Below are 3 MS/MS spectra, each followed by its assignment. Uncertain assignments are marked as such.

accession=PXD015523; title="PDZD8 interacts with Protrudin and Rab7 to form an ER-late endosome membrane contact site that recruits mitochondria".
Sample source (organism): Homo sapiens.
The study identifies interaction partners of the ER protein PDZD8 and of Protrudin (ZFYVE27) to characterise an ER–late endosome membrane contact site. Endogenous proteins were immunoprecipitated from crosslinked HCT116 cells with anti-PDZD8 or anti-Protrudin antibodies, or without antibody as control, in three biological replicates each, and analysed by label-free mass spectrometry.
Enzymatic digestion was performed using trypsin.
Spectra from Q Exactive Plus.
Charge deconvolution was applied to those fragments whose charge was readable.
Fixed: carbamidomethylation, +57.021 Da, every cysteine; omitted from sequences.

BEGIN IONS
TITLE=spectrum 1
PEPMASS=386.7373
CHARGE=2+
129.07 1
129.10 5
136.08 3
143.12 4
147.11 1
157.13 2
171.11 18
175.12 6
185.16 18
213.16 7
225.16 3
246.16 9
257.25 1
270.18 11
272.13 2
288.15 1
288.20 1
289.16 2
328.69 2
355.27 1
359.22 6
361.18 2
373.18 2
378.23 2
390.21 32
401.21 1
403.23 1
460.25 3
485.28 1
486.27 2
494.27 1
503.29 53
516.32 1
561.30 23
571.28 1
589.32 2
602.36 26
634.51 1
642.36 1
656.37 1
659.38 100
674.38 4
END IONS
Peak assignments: y1 +R at 175.12, y2 +N at 289.16, y3 +T at 390.21, y4 +I at 503.29, y5 +V at 602.36, y6 +G at 659.38, b2 +IG at 171.11, b3 +V at 270.18, y2-NH3 at 272.13, y3-NH3 at 373.18, y4-H2O at 485.28, y4-NH3 at 486.27, y6-NH3 at 642.36, a2 at 143.12, parent-NH3++ at 378.23, internal VI-CO at 185.16, internal VI at 213.16
Call: IGVITNR - 0.95
Modifications: none; Elemental formula: C33H61N11O10; Measured neutral mass: 771.460 Da

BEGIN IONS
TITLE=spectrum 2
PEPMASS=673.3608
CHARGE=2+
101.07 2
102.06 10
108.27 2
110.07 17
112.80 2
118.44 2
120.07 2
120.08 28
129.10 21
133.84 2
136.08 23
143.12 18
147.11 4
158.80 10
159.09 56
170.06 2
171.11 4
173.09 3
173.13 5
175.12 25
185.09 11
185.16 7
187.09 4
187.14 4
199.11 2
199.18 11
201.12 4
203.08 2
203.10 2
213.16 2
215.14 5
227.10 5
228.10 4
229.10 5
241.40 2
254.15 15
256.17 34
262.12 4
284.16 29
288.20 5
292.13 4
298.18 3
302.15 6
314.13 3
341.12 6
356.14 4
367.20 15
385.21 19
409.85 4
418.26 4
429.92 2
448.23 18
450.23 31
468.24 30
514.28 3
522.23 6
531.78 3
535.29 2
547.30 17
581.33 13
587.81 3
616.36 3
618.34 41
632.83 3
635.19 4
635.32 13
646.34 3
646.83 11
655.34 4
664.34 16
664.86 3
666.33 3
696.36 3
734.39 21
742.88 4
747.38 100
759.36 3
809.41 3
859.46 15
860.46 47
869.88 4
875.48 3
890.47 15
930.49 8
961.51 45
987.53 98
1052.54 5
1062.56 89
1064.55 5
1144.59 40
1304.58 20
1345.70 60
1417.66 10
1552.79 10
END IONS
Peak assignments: -
Call: unknown
Measured neutral mass: 1344.707 Da

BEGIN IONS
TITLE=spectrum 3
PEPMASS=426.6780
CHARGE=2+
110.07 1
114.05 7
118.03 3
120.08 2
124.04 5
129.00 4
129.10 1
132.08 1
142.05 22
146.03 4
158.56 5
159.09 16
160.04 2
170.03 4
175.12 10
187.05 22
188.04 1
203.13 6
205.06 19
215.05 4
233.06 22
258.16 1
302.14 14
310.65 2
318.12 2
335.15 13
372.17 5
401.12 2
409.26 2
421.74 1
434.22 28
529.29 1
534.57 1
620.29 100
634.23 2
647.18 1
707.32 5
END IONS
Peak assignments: -
Call: not identified
Measured neutral mass: 851.341 Da